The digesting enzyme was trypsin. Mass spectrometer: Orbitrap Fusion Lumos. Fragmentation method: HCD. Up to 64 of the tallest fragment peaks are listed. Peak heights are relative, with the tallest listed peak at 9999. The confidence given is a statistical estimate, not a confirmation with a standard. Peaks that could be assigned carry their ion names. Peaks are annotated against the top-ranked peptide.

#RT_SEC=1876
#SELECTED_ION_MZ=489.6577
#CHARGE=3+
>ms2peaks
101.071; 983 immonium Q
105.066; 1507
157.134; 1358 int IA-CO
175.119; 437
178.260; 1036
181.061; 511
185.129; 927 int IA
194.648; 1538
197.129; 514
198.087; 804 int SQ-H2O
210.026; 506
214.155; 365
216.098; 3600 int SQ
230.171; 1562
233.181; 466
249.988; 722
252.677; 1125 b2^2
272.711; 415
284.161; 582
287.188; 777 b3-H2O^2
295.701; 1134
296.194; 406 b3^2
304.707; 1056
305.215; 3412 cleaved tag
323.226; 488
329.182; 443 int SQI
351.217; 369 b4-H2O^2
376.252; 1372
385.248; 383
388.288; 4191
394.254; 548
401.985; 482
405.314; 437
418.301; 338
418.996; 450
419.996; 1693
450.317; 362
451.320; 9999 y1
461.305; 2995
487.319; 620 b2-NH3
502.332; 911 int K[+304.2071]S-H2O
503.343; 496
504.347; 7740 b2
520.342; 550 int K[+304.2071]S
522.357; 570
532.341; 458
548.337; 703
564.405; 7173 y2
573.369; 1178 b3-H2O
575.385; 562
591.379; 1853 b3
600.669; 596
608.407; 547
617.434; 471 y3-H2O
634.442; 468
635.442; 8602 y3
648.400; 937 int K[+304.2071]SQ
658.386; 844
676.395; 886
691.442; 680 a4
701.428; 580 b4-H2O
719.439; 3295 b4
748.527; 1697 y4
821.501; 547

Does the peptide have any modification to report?
Yes. Present: a TMTpro tag on K2 and a TMTpro tag on K8.

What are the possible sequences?
#1 AK[+304.2071]SQIALK[+304.2071]	99%

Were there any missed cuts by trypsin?
1 left uncut: after K2.

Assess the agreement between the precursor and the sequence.
From the calculated m/z, 489.6565, an error of +2.4 ppm follows.